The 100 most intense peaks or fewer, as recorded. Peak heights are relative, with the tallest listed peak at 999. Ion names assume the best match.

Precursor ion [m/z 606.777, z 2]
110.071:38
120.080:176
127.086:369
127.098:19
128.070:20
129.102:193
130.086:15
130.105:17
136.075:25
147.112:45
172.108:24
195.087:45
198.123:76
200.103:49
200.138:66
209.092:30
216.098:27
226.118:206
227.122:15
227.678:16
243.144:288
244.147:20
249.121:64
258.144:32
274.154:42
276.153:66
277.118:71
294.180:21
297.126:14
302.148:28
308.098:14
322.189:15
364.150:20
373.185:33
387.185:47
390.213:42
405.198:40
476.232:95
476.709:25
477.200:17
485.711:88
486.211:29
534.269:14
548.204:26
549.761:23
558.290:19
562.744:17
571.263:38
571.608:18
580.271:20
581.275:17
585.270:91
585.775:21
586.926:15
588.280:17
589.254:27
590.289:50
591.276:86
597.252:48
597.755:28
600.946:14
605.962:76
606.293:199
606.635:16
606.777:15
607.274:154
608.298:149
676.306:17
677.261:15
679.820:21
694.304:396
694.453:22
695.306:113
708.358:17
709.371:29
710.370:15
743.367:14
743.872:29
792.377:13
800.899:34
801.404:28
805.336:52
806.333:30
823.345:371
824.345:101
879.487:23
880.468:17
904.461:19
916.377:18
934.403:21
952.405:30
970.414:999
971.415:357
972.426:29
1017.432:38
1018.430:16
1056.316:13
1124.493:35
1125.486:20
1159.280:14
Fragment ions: 147.112 = y(1) | 276.153 = y(2) | 405.198 = y(3) | 476.232 = y(4) | 694.304 = y(6) | 823.345 = y(7) | 970.414 = y(8) | 485.711 = y(8)(2+) | 571.263 = y(9)(2+) | 243.144 = b(2) | 390.213 = b(3) | 129.102 = y(1)-H2O | 130.086 = y(1)-NH3 | 258.144 = y(2)-H2O | 387.185 = y(3)-H2O | 805.336 = y(7)-H2O | 952.405 = y(8)-H2O | 476.709 = y(8)-H2O(2+) | 477.200 = y(8)-NH3(2+) | 1124.493 = y(9)-NH3 | 562.744 = y(9)-NH3(2+) | 226.118 = b(2)-NH3 | 373.185 = b(3)-NH3 | 588.280 = b(5)-H2O | 589.254 = b(5)-NH3 | 606.777 = parent(2+) | 249.121 = internal FE-CO | 277.118 = internal FE | 364.150 = internal FES | 120.080 = immonium F | 130.105 = y(1)-H2O M+1 | 227.122 = b(2)-NH3 M+1 | 244.147 = b(2) M+1 | 486.211 = y(8)(2+) M+1 | 695.306 = y(6) M+1 | 806.333 = y(7)-H2O M+1 | 824.345 = y(7) M+1 | 971.415 = y(8) M+1 | 972.426 = y(8) M+2
Leading candidate: AK[Carbamyl]FESMAEEK (highly likely)
Calculated mass: 1211.5492 Da
Share of listed intensity explained: 63%
Backbone bonds with an ion: 8 of 9
Source protein: Hematopoietic lineage cell-specific protein (HCLS1, P14317)
Location: 240-249
Neutral mass: 1211.539 Da

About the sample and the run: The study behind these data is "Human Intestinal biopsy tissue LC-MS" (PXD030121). Species: Homo sapiens. Sample details: material: colon biopsy tissue; clinical group: severe ulcerative colitis; treatment: none (no infliximab history). Enzyme: trypsin. Note that the data were acquired on Orbitrap Exploris 480 with HCD fragmentation.